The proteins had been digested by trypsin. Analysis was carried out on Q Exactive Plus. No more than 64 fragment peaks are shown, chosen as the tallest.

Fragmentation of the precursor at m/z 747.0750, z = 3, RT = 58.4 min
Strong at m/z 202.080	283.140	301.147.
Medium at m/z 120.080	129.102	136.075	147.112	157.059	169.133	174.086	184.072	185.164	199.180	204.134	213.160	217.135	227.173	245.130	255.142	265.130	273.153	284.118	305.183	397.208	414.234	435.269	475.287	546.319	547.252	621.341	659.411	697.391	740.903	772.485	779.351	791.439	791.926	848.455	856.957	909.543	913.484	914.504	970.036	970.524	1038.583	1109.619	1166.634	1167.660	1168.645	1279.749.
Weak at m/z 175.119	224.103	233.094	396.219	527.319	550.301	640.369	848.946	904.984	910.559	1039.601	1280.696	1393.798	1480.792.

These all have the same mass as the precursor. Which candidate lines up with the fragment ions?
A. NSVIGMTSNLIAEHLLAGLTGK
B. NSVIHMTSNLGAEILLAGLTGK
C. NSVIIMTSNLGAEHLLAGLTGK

Answer: C, NSVIIMTSNLGAEHLLAGLTGK. A count of matched b and y ions gives 15 for A, 12 for B and 25 for C.

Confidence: high, 99%
Fragment assignments: y1-H2O = 129.102; y1 = 147.112; a2 = 174.086; b2-H2O = 184.072; int VI-CO = 185.164; int II-CO = 199.180; b2 = 202.080; y2 = 204.134; int VI = 213.160; int IM-CO = 217.135; int II = 227.173; int MT = 233.094; int IM = 245.130; a3 = 273.153; b3-H2O = 283.140; b3-NH3 = 284.118; b3 = 301.147; y3 = 305.183; b4-H2O = 396.219; b4-NH3 = 397.208; b4 = 414.234; int HLLA = 435.269; y5 = 475.287; b5 = 527.319; y6 = 546.319; y13^2 = 640.369; y7 = 659.411; y14^2 = 697.391; y15^2 = 740.903; y8 = 772.485; y16^2 = 791.439; y17-NH3^2 = 848.455; y17^2 = 856.957; y18-NH3^2 = 904.984; y9 = 909.543; y18^2 = 913.484; y19^2 = 970.036; y10 = 1038.583; y11 = 1109.619; y12 = 1166.634; y13 = 1279.749; y14 = 1393.798; y15 = 1480.792